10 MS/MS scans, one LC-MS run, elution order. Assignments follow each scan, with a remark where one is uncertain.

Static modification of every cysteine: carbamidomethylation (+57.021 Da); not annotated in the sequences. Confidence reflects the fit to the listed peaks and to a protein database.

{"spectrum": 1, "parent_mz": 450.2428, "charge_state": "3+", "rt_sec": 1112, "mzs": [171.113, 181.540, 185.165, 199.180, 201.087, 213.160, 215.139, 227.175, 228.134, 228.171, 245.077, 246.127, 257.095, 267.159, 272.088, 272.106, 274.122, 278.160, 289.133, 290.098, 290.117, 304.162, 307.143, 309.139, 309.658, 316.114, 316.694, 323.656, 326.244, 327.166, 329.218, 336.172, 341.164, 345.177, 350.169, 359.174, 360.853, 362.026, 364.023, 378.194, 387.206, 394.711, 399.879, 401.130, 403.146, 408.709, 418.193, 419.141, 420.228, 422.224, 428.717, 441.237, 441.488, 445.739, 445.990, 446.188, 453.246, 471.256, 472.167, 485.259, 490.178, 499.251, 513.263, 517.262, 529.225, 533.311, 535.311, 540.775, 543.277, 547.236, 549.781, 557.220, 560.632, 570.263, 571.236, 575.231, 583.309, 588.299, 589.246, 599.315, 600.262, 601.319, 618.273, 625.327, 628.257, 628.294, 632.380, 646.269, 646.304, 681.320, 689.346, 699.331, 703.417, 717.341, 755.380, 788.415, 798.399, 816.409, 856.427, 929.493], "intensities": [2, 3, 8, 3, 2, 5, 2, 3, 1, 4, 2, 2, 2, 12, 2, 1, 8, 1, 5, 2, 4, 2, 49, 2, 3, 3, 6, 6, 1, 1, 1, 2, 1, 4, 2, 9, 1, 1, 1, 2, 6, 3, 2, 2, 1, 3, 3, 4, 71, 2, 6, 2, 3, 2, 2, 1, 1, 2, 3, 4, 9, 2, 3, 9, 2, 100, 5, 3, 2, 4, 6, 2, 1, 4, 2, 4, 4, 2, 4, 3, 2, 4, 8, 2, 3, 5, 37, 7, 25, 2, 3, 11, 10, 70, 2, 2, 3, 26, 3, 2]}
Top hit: VKSSDEAVILCK, 0.99
PTMs: only the fixed ones | Precursor mass error: -0.2 ppm
Fragment assignments: y2 = 307.143 | y3 = 420.228 | y4 = 533.311 | y4 2+ = 267.159 | y5 = 632.380 | y5 2+ = 316.694 | y6 = 703.417 | y11 2+ = 625.327 | b2 = 228.171 | b5 = 517.262 | b6 = 646.304 | b6 2+ = 323.656 | b7 = 717.341 | b7 2+ = 359.174 | b8 = 816.409 | b8 2+ = 408.709 | b9 = 929.493 | y2-H2O = 289.133 | y2-NH3 = 290.117 | b5-H2O = 499.251 | b6-H2O = 628.294 | b7-H2O = 699.331 | b7-H2O 2+ = 350.169 | b8-H2O = 798.399 | a7 = 689.346 | a8 = 788.415 | AV internal = 171.113 | VI-CO internal = 185.165 | IL-CO internal = 199.180 | EA internal = 201.087 | VI internal = 213.160 | IL internal = 227.175 | DE internal = 245.077 | LC-CO internal = 246.127 | SSD-H2O internal = 272.088 | LC internal = 274.122 | SSD internal = 290.098 | DEA internal = 316.114 | VIL internal = 326.244 | ILC internal = 387.206 | SDEA internal = 403.146 | KSSD internal = 418.193 | SSDE internal = 419.141

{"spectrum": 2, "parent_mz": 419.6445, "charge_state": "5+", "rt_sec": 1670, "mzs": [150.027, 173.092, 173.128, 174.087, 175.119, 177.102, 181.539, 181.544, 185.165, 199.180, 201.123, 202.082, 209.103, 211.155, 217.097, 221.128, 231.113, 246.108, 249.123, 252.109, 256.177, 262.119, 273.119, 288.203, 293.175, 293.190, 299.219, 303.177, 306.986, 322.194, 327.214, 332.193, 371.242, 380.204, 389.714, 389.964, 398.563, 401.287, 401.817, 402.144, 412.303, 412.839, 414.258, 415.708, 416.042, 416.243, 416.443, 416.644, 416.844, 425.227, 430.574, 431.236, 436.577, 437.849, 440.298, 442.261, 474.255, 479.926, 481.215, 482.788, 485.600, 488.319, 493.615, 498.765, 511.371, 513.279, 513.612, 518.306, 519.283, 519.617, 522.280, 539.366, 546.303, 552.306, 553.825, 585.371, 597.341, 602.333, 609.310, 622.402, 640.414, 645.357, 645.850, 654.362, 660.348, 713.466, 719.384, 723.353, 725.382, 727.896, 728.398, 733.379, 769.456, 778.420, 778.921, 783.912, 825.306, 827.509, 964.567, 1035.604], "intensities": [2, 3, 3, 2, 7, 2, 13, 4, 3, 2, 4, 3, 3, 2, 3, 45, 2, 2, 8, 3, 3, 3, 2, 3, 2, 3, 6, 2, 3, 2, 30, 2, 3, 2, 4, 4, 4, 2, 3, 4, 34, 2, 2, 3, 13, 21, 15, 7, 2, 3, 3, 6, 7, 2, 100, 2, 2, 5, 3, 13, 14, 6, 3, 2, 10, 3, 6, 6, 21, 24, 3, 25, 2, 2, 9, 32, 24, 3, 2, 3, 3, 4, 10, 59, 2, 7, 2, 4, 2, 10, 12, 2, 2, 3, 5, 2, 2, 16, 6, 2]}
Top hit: RVALVTFNSAAHNKPSLIR, 0.99
PTMs: none | Precursor mass error: +0.2 ppm
Fragment assignments: y1 = 175.119 | y2 = 288.203 | y3 = 401.287 | y4 = 488.319 | y5 = 585.371 | y5 2+ = 293.190 | y6 = 713.466 | y7 = 827.509 | y7 2+ = 414.258 | y8 = 964.567 | y8 2+ = 482.788 | y8 3+ = 322.194 | y9 = 1035.604 | y9 2+ = 518.306 | y10 2+ = 553.825 | y11 2+ = 597.341 | y11 3+ = 398.563 | y12 2+ = 654.362 | y12 3+ = 436.577 | y13 2+ = 727.896 | y13 3+ = 485.600 | y14 2+ = 778.420 | y14 3+ = 519.283 | y15 3+ = 552.306 | b2 = 256.177 | b3 = 327.214 | b4 = 440.298 | b5 = 539.366 | b6 = 640.414 | y12-H2O 2+ = 645.357 | y12-NH3 2+ = 645.850 | y13-NH3 2+ = 719.384 | b6-H2O = 622.402 | b8-H2O 2+ = 442.261 | a3 = 299.219 | a4 = 412.303 | a5 = 511.371 | prec-H2O 5+ = 416.042 | prec-NH3 5+ = 416.243 | VT-CO internal = 173.128 | NS-CO internal = 174.087 | VT internal = 201.123 | NS internal = 202.082 | AH internal = 209.103 | TF-CO internal = 221.128 | TF-H2O internal = 231.113 | TF internal = 249.123 | HN internal = 252.109 | FN internal = 262.119 | NSA internal = 273.119 | HNK internal = 380.204 | prec-NH3 5+ isotope = 416.443 | prec-NH3 5+ 2nd isotope = 416.644 | prec-NH3 5+ 3rd isotope = 416.844 | y14 3+ isotope = 519.617 | y13 2+ isotope = 728.398 | y14 2+ isotope = 778.921

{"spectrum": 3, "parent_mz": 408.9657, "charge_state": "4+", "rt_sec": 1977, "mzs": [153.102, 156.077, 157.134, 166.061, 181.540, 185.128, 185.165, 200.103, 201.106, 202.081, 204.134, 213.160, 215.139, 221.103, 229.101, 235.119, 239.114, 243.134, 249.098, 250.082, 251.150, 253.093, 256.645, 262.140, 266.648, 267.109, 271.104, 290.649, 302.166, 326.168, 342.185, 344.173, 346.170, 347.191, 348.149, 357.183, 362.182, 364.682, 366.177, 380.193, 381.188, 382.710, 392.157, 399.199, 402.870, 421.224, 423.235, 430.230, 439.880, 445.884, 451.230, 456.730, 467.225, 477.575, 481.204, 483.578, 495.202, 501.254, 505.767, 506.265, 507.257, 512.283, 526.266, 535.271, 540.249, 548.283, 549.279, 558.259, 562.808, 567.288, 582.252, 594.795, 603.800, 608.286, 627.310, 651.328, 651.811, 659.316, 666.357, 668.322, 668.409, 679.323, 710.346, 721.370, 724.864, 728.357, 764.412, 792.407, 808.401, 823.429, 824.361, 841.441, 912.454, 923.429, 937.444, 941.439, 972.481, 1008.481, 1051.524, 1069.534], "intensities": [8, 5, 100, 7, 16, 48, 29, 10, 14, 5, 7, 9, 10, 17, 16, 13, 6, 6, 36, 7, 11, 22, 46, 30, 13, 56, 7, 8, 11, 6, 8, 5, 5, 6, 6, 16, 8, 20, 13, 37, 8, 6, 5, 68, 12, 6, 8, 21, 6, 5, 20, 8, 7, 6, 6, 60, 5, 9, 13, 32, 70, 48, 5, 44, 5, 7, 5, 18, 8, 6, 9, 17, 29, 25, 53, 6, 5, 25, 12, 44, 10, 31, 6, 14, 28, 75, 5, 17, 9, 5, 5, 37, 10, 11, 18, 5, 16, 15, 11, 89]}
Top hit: IALEHPMLTDIHDK, 0.99
PTMs: none | Precursor mass error: -0.3 ppm
Fragment assignments: y2 = 262.140 | y3 = 399.199 | y3 2+ = 200.103 | y4 = 512.283 | y4 2+ = 256.645 | y5 = 627.310 | y6 = 728.357 | y6 2+ = 364.682 | y7 = 841.441 | y7 2+ = 421.224 | y8 = 972.481 | y9 = 1069.534 | y9 2+ = 535.271 | y9 3+ = 357.183 | y10 2+ = 603.800 | y10 3+ = 402.870 | y11 2+ = 668.322 | y11 3+ = 445.884 | y12 2+ = 724.864 | y12 3+ = 483.578 | y13 3+ = 507.257 | b2 = 185.128 | b7 = 792.407 | y3-H2O = 381.188 | y6-H2O = 710.346 | y7-H2O = 823.429 | y9-H2O = 1051.524 | y9-H2O 2+ = 526.266 | y10-H2O 2+ = 594.795 | y11-H2O 2+ = 659.316 | a2 = 157.134 | a7 = 764.412 | PM-CO internal = 201.106 | LT internal = 215.139 | PM internal = 229.101 | HP internal = 235.119 | EH-CO internal = 239.114 | LE internal = 243.134 | EH-H2O internal = 249.098 | IH internal = 251.150 | HD internal = 253.093 | EH internal = 267.109 | PML internal = 342.185 | LEH-H2O internal = 362.182 | DIH internal = 366.177 | LEH internal = 380.193 | ALEH internal = 451.230 | TDIH internal = 467.225 | DIHD internal = 481.204 | EHPM internal = 495.202 | PMLTD internal = 558.259

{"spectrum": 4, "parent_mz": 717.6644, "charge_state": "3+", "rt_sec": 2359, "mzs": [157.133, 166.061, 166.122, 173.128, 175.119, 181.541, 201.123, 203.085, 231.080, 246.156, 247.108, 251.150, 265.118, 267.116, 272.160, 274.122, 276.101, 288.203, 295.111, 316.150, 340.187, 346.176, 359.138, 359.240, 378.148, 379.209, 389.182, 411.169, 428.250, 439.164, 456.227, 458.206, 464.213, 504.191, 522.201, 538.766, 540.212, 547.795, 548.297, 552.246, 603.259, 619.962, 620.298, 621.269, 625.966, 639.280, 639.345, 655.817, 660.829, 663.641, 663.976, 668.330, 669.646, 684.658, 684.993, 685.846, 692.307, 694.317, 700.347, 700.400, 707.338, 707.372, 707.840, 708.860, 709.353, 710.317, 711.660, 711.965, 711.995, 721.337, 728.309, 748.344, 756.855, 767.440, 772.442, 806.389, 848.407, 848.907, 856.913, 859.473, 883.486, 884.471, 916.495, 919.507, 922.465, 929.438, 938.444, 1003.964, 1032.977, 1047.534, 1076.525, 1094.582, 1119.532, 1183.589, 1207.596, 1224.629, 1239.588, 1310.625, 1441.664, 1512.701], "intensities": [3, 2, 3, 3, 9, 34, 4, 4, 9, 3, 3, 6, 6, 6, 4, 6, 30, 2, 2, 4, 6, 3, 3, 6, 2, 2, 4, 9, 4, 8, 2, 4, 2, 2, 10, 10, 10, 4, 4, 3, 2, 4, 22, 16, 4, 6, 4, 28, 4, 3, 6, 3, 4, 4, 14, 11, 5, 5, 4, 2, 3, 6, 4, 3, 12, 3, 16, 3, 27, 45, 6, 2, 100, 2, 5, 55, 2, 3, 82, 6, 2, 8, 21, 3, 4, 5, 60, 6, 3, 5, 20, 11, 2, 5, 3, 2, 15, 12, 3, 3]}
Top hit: SGMYTVAMAYCGSGNNKAIR, 0.99
PTMs: only the fixed ones | Precursor mass error: +0.3 ppm
Fragment assignments: y1 = 175.119 | y2 = 288.203 | y3 = 359.240 | y7 = 772.442 | y8 = 859.473 | y9 = 916.495 | y10 = 1076.525 | y10 2+ = 538.766 | y11 = 1239.588 | y11 2+ = 620.298 | y12 = 1310.625 | y12 2+ = 655.817 | y13 = 1441.664 | y13 2+ = 721.337 | y14 = 1512.701 | y14 2+ = 756.855 | y15 2+ = 806.389 | y16 2+ = 856.913 | y17 2+ = 938.444 | y17 3+ = 625.966 | y18 2+ = 1003.964 | y18 3+ = 669.646 | b3 = 276.101 | b4 = 439.164 | b5 = 540.212 | b6 = 639.280 | b7 = 710.317 | y14-NH3 2+ = 748.344 | y16-NH3 2+ = 848.407 | y17-H2O 2+ = 929.438 | b5-H2O = 522.201 | b6-H2O = 621.269 | b7-H2O = 692.307 | a4 = 411.169 | prec-H2O 3+ = 711.660 | prec-NH3 3+ = 711.995 | TV-CO internal = 173.128 | TV internal = 201.123 | AM internal = 203.085 | YT-H2O internal = 247.108 | YT internal = 265.118 | MY-CO internal = 267.116 | TVA internal = 272.160 | AMA internal = 274.122 | MY internal = 295.111 | y16-NH3 2+ isotope = 848.907

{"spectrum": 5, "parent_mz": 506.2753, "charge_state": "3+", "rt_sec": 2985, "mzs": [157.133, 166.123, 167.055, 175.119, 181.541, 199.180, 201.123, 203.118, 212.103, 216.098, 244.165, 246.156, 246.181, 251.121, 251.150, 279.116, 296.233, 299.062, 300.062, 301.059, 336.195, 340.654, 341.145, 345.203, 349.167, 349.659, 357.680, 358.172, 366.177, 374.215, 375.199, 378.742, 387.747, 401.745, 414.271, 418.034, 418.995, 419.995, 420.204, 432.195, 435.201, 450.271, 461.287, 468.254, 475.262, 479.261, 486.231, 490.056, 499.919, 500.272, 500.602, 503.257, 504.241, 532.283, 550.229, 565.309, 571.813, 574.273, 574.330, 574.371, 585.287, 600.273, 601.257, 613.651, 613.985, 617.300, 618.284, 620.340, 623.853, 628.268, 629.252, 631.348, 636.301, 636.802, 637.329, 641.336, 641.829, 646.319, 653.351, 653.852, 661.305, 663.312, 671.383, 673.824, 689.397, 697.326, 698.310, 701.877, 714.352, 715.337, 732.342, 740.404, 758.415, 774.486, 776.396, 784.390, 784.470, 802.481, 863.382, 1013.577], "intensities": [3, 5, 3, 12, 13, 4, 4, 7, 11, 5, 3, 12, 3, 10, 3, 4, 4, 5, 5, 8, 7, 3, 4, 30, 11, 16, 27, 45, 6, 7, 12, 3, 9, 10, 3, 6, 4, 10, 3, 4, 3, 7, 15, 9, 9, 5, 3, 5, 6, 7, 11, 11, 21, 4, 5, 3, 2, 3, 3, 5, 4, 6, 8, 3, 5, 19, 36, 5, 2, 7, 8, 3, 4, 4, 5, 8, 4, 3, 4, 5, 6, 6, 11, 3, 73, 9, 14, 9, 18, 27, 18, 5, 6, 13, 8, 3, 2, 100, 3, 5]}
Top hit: TNPGYLLSPVTAQR, 0.90
PTMs: none | Precursor mass error: -0.3 ppm
Fragment assignments: y1 = 175.119 | y3 = 374.215 | y4 = 475.262 | y5 = 574.330 | y6 = 671.383 | y6 2+ = 336.195 | y7 = 758.415 | b2 = 216.098 | b6 = 646.319 | y7-H2O = 740.404 | prec-H2O 3+ = 500.272 | prec-NH3 3+ = 500.602

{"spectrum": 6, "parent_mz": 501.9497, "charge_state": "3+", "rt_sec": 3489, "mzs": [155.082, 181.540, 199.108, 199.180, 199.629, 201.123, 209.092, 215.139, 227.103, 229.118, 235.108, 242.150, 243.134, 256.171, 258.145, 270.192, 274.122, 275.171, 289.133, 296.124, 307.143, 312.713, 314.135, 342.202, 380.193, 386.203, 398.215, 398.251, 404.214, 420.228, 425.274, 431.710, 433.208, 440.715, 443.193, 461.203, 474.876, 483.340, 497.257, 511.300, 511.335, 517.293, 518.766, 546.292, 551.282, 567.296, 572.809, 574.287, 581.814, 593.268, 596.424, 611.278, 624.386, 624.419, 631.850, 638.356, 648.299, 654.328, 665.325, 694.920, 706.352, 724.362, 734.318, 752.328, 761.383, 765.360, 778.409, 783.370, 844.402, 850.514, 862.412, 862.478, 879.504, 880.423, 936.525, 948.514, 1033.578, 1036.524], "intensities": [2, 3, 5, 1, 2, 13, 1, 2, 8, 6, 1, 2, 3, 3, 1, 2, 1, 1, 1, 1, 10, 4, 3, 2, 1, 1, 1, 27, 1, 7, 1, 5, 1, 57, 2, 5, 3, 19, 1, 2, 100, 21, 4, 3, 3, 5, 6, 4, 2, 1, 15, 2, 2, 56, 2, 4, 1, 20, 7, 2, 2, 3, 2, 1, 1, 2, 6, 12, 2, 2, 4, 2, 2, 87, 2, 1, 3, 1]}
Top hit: RLQLLPESFICK, 0.99
PTMs: only the fixed ones | Precursor mass error: -0.4 ppm
Fragment assignments: y2 = 307.143 | y3 = 420.228 | y4 = 567.296 | y5 = 654.328 | y6 = 783.370 | y7 = 880.423 | y7 2+ = 440.715 | y8 2+ = 497.257 | b2 = 270.192 | b3 = 398.251 | b3 2+ = 199.629 | b4 = 511.335 | b4 2+ = 256.171 | b5 = 624.419 | b5 2+ = 312.713 | b7 = 850.514 | y2-H2O = 289.133 | y6-H2O = 765.360 | y7-H2O = 862.412 | y7-H2O 2+ = 431.710 | a4 = 483.340 | a5 = 596.424 | PE-CO internal = 199.108 | PE-H2O internal = 209.092 | PE internal = 227.103 | SF internal = 235.108 | LQ internal = 242.150 | IC internal = 274.122 | PES-H2O internal = 296.124 | PES internal = 314.135 | PESF internal = 461.203 | PESFI internal = 574.287 | PESFIC internal = 734.318

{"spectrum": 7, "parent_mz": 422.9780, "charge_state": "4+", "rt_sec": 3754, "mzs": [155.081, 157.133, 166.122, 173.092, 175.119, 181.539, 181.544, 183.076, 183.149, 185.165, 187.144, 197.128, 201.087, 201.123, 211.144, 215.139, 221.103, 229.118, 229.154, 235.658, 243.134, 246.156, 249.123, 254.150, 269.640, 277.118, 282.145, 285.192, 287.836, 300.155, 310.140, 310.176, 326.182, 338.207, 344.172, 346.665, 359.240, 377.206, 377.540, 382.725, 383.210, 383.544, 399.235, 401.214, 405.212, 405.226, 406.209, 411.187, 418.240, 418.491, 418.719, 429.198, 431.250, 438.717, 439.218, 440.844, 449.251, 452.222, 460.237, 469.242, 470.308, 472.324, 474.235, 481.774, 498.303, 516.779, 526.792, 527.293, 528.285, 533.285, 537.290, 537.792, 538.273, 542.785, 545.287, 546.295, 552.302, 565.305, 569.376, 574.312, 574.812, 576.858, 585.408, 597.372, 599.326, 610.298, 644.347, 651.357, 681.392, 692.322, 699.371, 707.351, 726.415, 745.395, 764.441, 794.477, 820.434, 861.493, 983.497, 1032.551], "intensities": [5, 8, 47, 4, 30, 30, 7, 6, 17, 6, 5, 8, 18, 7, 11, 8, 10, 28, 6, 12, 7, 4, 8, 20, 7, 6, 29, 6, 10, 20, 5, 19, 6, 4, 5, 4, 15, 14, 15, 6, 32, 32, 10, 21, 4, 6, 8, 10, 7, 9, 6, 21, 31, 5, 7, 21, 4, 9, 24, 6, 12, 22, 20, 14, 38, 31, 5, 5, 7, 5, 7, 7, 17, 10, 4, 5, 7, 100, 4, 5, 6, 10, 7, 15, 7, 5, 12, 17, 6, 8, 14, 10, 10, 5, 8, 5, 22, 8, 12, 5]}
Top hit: EAVELPLTHFELYK, 0.99
PTMs: none | Precursor mass error: +0.5 ppm
Fragment assignments: y2 = 310.176 | y4 = 552.302 | y5 = 699.371 | y6 2+ = 418.719 | y7 2+ = 469.242 | y9 2+ = 574.312 | y9 3+ = 383.210 | b2 = 201.087 | b3 = 300.155 | b4 = 429.198 | y7-H2O 2+ = 460.237 | y8-H2O = 1032.551 | y8-H2O 2+ = 516.779 | y9-H2O 2+ = 565.305 | b2-H2O = 183.076 | b3-H2O = 282.145 | b4-H2O = 411.187 | a2 = 173.092 | PLTH internal = 449.251 | y9 3+ isotope = 383.544 | y9 2+ isotope = 574.812

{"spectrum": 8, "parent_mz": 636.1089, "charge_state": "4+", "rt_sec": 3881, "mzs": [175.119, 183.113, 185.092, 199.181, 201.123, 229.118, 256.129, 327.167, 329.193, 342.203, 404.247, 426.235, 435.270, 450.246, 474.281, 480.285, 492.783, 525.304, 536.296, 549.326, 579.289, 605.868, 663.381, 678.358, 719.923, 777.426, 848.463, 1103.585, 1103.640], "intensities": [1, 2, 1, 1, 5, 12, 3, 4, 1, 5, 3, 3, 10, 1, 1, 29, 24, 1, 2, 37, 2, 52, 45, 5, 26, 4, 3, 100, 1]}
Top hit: TLISPRGMKLVEILQQPSLTM(+15.99)VA, 0.60
Fragment assignments: b9 2+ = 492.783 | b10 2+ = 549.326 | b12 2+ = 663.381 | b13 2+ = 719.923 | b13 3+ = 480.285 | b20 2+ = 1103.640 | IS-H2O internal = 183.113 | SP internal = 185.092 | IS internal = 201.123 | VE internal = 229.118 | LVE internal = 342.203 | QPSL internal = 426.235

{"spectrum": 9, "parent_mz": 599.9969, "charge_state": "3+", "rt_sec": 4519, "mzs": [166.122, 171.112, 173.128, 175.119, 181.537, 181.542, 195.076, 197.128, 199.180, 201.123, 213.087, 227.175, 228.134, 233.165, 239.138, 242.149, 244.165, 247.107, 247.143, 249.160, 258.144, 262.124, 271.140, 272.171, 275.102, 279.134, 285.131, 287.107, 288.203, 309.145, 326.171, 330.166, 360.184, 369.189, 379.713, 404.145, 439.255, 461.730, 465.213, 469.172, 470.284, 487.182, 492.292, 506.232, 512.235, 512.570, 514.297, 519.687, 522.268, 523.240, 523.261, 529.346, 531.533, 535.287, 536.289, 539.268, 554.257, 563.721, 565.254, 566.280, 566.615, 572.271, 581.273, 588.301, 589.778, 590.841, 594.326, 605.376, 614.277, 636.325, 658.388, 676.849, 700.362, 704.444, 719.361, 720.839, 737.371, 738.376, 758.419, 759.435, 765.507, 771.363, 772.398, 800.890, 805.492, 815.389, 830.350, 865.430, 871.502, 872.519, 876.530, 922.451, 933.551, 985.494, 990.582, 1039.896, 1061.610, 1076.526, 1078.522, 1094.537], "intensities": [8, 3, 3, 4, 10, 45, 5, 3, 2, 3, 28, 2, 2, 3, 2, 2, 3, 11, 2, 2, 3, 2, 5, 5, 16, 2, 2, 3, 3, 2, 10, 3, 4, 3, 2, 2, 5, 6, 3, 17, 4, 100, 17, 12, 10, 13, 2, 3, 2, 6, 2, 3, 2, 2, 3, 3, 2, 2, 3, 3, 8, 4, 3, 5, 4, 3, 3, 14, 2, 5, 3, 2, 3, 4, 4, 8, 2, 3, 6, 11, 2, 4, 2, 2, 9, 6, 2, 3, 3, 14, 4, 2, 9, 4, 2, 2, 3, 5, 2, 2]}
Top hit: HAWQLTQGATVLGLFR, 0.99
PTMs: none | Precursor mass error: +0.2 ppm
Fragment assignments: y1 = 175.119 | y4 = 492.292 | y5 = 605.376 | y6 = 704.444 | y7 = 805.492 | y8 = 876.530 | y9 = 933.551 | y10 = 1061.610 | b4 = 523.240 | b4 2+ = 262.124 | b5 = 636.325 | b6 = 737.371 | b6 2+ = 369.189 | b7 = 865.430 | b8 = 922.451 | b8 2+ = 461.730 | b10 = 1094.537 | b6-H2O = 719.361 | b6-H2O 2+ = 360.184 | b10-H2O = 1076.526 | b11-H2O 2+ = 588.301 | prec-NH3 3+ = 594.326

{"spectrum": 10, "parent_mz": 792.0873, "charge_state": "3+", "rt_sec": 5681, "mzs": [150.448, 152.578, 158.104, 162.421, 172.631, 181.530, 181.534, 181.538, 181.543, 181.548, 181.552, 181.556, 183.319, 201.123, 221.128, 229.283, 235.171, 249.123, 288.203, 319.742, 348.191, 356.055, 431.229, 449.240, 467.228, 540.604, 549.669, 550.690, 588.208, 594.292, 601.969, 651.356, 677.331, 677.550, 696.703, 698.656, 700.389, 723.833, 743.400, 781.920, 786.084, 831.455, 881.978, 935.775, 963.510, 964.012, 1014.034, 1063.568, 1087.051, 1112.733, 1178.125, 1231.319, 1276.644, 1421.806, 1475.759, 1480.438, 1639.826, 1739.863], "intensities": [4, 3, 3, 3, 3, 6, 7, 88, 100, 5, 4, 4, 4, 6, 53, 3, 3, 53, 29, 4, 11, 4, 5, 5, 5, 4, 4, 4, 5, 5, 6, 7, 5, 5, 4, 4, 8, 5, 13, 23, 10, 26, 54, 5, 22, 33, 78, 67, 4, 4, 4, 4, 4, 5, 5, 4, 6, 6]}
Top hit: TFVTYTVYVSMIALERPDLR, 0.90
PTMs: none | Precursor mass error: -0.1 ppm
Fragment assignments: y2 = 288.203 | y12 2+ = 700.389 | y13 2+ = 781.920 | y14 2+ = 831.455 | y15 2+ = 881.978 | y16 2+ = 963.510 | y17 2+ = 1014.034 | y18 2+ = 1063.568 | b2 = 249.123 | b3 = 348.191 | b4 = 449.240 | b4-H2O = 431.229 | b5-H2O = 594.292 | a2 = 221.128 | prec-H2O 3+ = 786.084 | VT internal = 201.123 | y16 2+ isotope = 964.012

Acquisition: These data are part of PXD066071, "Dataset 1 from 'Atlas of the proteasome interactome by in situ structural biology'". The sample was obtained from Homo sapiens. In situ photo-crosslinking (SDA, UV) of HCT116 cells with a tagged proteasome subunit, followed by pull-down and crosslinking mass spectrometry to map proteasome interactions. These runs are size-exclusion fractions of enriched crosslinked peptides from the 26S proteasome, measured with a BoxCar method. Cells crosslinked with SDA and UV, streptavidin pull-down, TEV elution, digestion; peptides fractionated by size exclusion (Superdex 30) then SCX; Orbitrap Eclipse, BoxCar acquisition, optional FAIMS. Conditions of this sample: treatment: in situ SDA crosslinking with UV; fraction: SEC fraction 9. Peptides were generated by digestion with trypsin. Measured on Orbitrap Eclipse.